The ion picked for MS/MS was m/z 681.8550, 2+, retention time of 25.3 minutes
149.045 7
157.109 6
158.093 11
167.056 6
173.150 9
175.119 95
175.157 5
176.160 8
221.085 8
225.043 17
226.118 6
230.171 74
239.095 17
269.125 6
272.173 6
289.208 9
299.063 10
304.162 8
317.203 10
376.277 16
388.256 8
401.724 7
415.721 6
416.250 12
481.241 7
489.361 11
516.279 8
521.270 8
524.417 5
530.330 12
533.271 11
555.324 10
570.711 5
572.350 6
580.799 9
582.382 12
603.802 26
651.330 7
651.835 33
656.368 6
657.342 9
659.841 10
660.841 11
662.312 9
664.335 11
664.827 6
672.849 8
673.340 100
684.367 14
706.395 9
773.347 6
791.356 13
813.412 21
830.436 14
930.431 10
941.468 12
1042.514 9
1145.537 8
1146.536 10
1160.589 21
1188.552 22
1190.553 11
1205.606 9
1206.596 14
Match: (+229.16)-WREEQTER
ID confidence: 0.99
Close rivals: none close
Molecular formula: C55[13C]4H92N17[15N]O19
Monoisotopic mass: 1361.6891 Da
Intensity explained: 52%
Bonds covered: 6 of 7
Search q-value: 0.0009
Observed mass: 1361.695 Da
Order not shown by the fragments: Q5-T6
Marked peaks: 673.340 precursor-NH3²⁺, 175.119 y1, 230.171 intact tag, 813.412 b4-NH3, 830.436 b4, 684.367 b3-NH3, 791.356 y6, 941.468 b5-NH3, 416.250 b1, 158.093 y1-NH3, 533.271 y4, 555.324 b2-NH3, 930.431 y7-NH3, 1042.514 b6-NH3, 662.312 y5, 304.162 y2, 672.849 precursor-H2O²⁺, 388.256 a1, 521.270 b6-H2O²⁺, 157.109 y1-H2O, 415.721 b4²⁺, 773.347 y6-H2O, 572.350 b2

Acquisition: This one is from Mus musculus. Recorded for this sample: material: spinal cord, Triton X-100 insoluble fraction; extract: 0.5% Triton X-100 insoluble fraction. Protease used: trypsin. Data acquired on Orbitrap Fusion Lumos.